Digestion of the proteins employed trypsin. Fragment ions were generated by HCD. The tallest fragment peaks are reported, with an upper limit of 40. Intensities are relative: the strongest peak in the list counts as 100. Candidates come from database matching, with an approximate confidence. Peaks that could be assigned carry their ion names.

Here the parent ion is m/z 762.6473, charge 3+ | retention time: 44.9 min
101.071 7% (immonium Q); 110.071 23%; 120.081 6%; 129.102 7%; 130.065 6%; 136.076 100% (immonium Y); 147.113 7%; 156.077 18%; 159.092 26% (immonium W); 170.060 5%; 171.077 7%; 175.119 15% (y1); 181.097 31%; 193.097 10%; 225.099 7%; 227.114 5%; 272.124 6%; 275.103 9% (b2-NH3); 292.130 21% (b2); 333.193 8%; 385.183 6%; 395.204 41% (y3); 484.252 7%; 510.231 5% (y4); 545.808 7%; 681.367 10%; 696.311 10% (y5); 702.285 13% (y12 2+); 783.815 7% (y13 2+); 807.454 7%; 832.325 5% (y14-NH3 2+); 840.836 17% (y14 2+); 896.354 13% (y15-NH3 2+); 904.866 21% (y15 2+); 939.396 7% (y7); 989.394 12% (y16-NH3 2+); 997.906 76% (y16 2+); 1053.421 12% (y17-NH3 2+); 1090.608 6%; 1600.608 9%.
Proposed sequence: YQWQNYGAANENEWDGYR and a sodium ion in place of a proton (+21.982 Da), position not fixed by the fragments
Probability: 0.90